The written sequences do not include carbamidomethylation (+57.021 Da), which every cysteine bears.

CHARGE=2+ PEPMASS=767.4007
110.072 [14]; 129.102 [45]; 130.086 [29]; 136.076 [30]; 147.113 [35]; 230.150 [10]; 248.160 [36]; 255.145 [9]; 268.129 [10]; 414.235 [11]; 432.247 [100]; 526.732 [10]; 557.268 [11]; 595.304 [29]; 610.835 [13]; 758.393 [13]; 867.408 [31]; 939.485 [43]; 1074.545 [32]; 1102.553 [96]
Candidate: SPESRPSVVYPSTK [90%]
Modifications: none
Chemical formula: C67H108N18O23
Calculated mass: 1532.7835 Da
Explained intensity: 82%
Bonds covered: 6 of 13
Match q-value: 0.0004
Protein: Probable helicase with zinc finger domain (HELZ, P42694)
Protein's organism: Homo sapiens
Precursor neutral mass: 1532.787 Da
Ions assigned: y1-H2O+ (129.102); y1-NH3+ (130.086); imm. Y (136.076); y1+ (147.113); y2-H2O+ (230.150); y2+ (248.160); y4-H2O+ (414.235); y4+ (432.247); b5+ (557.268); y5+ (595.304); y11++ (610.835); parent-H2O++ (758.393); b9+ (939.485); b10+ (1102.553)

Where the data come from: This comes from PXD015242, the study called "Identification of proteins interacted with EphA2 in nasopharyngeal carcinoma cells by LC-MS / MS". Source species: Homo sapiens. The peptides come from proteins digested with trypsin. Acquisition: HCD on Q Exactive.